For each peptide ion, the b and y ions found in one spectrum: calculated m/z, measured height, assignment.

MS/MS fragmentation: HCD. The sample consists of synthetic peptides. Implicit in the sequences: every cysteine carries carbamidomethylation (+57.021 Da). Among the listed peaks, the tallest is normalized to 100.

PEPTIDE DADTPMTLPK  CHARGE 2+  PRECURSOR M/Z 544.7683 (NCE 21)
(147.1128 : 8) y1
(187.0713 : 35) b2
(244.1656 : 30) y2
(302.0983 : 26) b3
(343.6989 : 8) y6++
(357.2496 : 7) y3
(394.2227 : 4) y7++
(403.1460 : 53) b4
(451.7362 : 2) y8++
(458.2973 : 2) y4
(589.3378 : 2) y5
(686.3906 : 100) y6
(787.4382 : 26) y7
(845.3710 : 10) b8
(902.4652 : 58) y8

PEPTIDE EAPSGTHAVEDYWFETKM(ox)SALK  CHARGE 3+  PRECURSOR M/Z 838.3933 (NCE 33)
(147.1128 : 100) y1
(201.0870 : 42) b2
(260.1969 : 35) y2
(298.1397 : 11) b3
(331.2340 : 13) y3
(397.7257 : 18) y7++
(418.2660 : 37) y4
(462.2469 : 13) y8++
(535.7812 : 53) y9++
(565.3014 : 39) y5
(628.8208 : 21) y10++
(693.3964 : 25) y6
(710.3525 : 30) y11++
(751.3369 : 18) b8
(794.4440 : 67) y7
(832.3873 : 57) y13++
(850.4053 : 28) b9
(917.4400 : 21) y15++
(923.4866 : 82) y8
(985.9695 : 32) y16++
(1070.5551 : 91) y9
(1094.4749 : 36) b11
(1108.5200 : 18) y19++
(1256.6344 : 27) y10
(1257.5382 : 58) b12

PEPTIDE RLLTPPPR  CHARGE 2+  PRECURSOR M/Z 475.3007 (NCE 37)
(175.1190 : 38) y1
(233.6423 : 4) y4++
(242.6657 : 2) b4++
(270.1924 : 4) b2
(272.1717 : 7) y2
(284.1661 : 1) y5++
(291.1921 : 7) b5++
(339.7185 : 2) b6++
(369.2245 : 10) y3
(383.2765 : 7) b3
(466.2773 : 46) y4
(484.3242 : 100) b4
(567.3250 : 17) y5
(581.3770 : 4) b5
(678.4297 : 3) b6
(680.4090 : 25) y6
(775.4825 : 8) b7
(793.4930 : 30) y7

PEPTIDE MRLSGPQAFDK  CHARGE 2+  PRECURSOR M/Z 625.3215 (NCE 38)
(147.1128 : 82) y1
(262.1397 : 86) y2
(288.1489 : 23) b2
(321.6732 : 22) b6++
(385.7025 : 27) b7++
(409.2082 : 38) y3
(421.2211 : 14) b8++
(480.2453 : 22) y4
(488.2650 : 15) b4
(545.2864 : 94) b5
(642.3392 : 5) b6
(705.3566 : 5) y6
(762.3781 : 5) y7
(770.3978 : 100) b7
(841.4349 : 74) b8
(962.4942 : 4) y9
(988.5033 : 23) b9
(1103.5303 : 52) b10

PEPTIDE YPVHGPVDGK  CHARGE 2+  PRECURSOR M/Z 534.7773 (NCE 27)
(147.1128 : 6) y1
(204.1343 : 62) y2
(261.1234 : 27) b2
(319.1612 : 10) y3
(355.1850 : 23) y7++
(360.1918 : 14) b3
(404.7192 : 19) y8++
(418.2296 : 1) y4
(433.2138 : 1) b8++
(453.2456 : 100) y9++
(497.2507 : 23) b4
(515.2824 : 9) y5
(554.2722 : 8) b5
(572.3038 : 46) y6
(709.3628 : 58) y7
(750.3933 : 7) b7
(808.4312 : 31) y8
(865.4203 : 55) b8
(905.4839 : 10) y9
(922.4418 : 6) b9

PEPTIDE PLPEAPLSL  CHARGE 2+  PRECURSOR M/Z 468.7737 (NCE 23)
(132.1019 : 85) y1
(211.1441 : 24) b2
(219.1339 : 100) y2
(429.2708 : 21) y4
(437.2395 : 13) b4
(508.2766 : 64) b5
(605.3293 : 17) b6
(718.4134 : 75) b7
(726.4033 : 11) y7
(805.4454 : 51) b8

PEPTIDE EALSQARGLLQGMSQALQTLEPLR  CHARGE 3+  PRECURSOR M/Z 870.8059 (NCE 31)
(175.1190 : 71) y1
(314.1711 : 14) b3
(385.2558 : 96) y3
(514.2984 : 66) y4
(612.8384 : 22) b12++
(627.3824 : 26) y5
(722.3848 : 37) y13++
(728.4301 : 80) y6
(756.3999 : 25) b7
(821.4225 : 52) b16++
(856.4887 : 100) y7
(926.5054 : 33) b9
(969.5728 : 73) y8
(1039.5895 : 41) b10
(1040.6099 : 77) y9
(1041.5780 : 54) y19++
(1149.1233 : 19) y21++
(1167.6481 : 34) b11
(1224.6696 : 23) b12
(1255.7004 : 29) y11
(1355.7100 : 30) b13
(1443.7625 : 22) y13

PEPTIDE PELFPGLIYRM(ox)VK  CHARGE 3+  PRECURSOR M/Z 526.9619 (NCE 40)
(147.1128 : 49) y1
(227.1026 : 100) b2
(340.1867 : 46) b3
(469.7782 : 8) y7++
(487.2551 : 12) b4
(546.8154 : 84) y9++
(620.3495 : 21) y10++
(641.3293 : 11) b6
(712.3810 : 23) y5
(825.4651 : 9) y6
(995.5707 : 15) y8
(1092.6234 : 27) y9

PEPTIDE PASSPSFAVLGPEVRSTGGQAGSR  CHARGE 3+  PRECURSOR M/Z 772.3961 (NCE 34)
(169.0972 : 17) b2
(175.1190 : 6) y1
(256.1292 : 4) b3
(262.1510 : 1) y2
(319.1725 : 1) y3
(343.1612 : 6) b4
(390.2096 : 1) y4
(488.7496 : 1) y10++
(538.2838 : 10) y11++
(575.2896 : 1) y6
(632.3110 : 2) y7
(651.3315 : 11) y13++
(679.8422 : 44) y14++
(733.3588 : 1) y8
(736.3842 : 44) y15++
(785.9185 : 27) y16++
(820.3907 : 3) y9
(821.4370 : 33) y17++
(894.9712 : 20) y18++
(938.4872 : 29) y19++
(957.5040 : 1) b10
(976.4919 : 1) y10
(987.0136 : 100) y20++
(1075.5603 : 1) y11
(1358.6771 : 1) y14

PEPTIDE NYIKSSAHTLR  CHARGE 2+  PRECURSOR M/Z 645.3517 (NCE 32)
(175.1190 : 19) y1
(278.1135 : 67) b2
(288.2030 : 6) y2
(386.2090 : 9) y7++
(389.2507 : 7) y3
(391.1976 : 33) b3
(450.2565 : 30) y8++
(506.7986 : 27) y9++
(526.3096 : 10) y4
(588.3302 : 13) y10++
(597.3467 : 5) y5
(684.3787 : 25) y6
(771.4108 : 97) y7
(899.5057 : 100) y8
(1012.5898 : 36) y9

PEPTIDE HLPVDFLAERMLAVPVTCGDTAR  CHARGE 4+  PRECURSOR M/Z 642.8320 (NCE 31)
(175.1190 : 16) y1
(251.1503 : 100) b2
(340.1451 : 8) y6++
(347.2037 : 16) y3
(390.6689 : 14) y7++
(411.7291 : 3) b7++
(462.2307 : 8) y4
(488.7295 : 46) y9++
(519.2521 : 37) y5
(562.2984 : 4) b5
(589.8195 : 5) b10++
(655.3397 : 10) b11++
(679.2828 : 34) y6
(703.0324 : 2) b19+++
(711.8818 : 20) b12++
(747.4003 : 72) b13++
(773.3926 : 3) y21+++
(773.8951 : 8) y14++
(780.3305 : 75) y7
(796.9345 : 58) b14++
(822.4509 : 4) b7
(838.4164 : 2) y15++
(845.4609 : 5) b15++
(879.3989 : 15) y8
(894.9951 : 6) b16++
(976.4517 : 30) y9
(1025.5343 : 2) b18++